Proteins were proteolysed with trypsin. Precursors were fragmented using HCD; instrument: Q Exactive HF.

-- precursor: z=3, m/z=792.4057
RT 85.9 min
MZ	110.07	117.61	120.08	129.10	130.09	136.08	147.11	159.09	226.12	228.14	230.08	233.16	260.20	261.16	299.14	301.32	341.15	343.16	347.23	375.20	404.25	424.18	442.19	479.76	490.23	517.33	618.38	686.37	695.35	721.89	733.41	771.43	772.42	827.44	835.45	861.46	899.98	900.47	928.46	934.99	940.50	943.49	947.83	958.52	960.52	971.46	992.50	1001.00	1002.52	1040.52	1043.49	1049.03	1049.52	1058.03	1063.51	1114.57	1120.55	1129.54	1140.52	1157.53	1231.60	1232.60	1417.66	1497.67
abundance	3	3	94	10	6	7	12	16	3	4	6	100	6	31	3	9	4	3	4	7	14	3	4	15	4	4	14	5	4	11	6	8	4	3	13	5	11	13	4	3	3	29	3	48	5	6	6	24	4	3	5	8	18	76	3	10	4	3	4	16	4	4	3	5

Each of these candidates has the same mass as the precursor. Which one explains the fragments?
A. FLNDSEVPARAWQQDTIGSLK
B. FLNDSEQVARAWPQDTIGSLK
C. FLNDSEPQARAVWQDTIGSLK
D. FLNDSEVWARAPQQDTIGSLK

Choice B (FLNDSEQVARAWPQDTIGSLK). The matched b and y ions number 18 for A, 23 for B, 17 for C and 17 for D.

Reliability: 0.99
Marked peaks: y1 147.11, y2 260.20, y3 347.23, y4 404.25, y5 517.33, y6 618.38, y7 733.41, y8 861.46, y9 958.52, y9^2 479.76, y12^2 686.37, y13^2 721.89, y14^2 771.43, y15^2 835.45, y16^2 899.98, y17^2 943.49, y18^2 1001.00, y19^2 1058.03, y20^2 1114.57, b2 261.16, b3 375.20, b4 490.23, b11 1231.60, y1-H2O 129.10, y1-NH3 130.09, y18-NH3^2 992.50, y19-H2O^2 1049.03, a2 233.16, internal-PQ 226.12, internal-LN 228.14, internal-ND 230.08, internal-PQD 341.15, internal-LND 343.16, internal-PQDT 442.19, Imm-F 120.08, Imm-W 159.09, y16^2 isotope 900.47, y19-H2O^2 isotope 1049.52, b11 isotope 1232.60